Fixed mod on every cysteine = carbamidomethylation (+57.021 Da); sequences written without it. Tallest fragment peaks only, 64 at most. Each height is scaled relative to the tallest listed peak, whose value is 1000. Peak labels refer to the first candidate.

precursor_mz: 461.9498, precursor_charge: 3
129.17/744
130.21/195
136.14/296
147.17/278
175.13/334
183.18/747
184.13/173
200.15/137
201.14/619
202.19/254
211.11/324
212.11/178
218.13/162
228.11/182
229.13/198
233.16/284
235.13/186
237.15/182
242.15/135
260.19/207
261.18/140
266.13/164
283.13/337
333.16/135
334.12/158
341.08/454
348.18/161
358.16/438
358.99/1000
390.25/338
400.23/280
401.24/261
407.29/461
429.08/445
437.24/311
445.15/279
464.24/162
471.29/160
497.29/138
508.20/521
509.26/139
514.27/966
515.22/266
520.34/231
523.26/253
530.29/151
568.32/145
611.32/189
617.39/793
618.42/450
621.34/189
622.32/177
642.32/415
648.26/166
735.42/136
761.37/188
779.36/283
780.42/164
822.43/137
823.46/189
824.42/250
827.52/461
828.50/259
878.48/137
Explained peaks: 147.17 (y1), 260.19 (y2), 407.29 (y3), 520.34 (y4), 617.39 (y5), 827.52 (y7), 228.11 (b2), 429.08 (b4), 129.17 (y1-18), 242.15 (y2-18), 211.11 (b2-17), 200.15 (a2), 828.50 (y7 iso1)
Sequence: LNNSKPIPIFLK
Match confidence: very strong
Modifications: none
Chemical formula: C66H110N16O16
Theoretical neutral mass: 1382.8286 Da
Precursor mass error: -0.7 ppm
Matched intensity: 25%
From protein: MscS Mechanosensitive ion channel (Tery_4456, Q10WD1)
Protein's organism: Trichodesmium erythraeum
Measured neutral mass: 1382.828 Da
Residues the ladder does not order: L1-N2, N3-S4, P6-I7

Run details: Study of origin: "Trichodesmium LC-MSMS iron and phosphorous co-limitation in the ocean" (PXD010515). Species sampled: Trichodesmium erythraeum IMS101. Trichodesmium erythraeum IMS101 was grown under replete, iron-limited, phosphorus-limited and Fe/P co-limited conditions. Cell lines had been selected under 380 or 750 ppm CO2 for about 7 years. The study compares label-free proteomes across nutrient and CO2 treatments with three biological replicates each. Protein digestion was performed with trypsin. What were the spectra measured on? Orbitrap Fusion. Expect fragment mass errors of up to 0.5 m/z.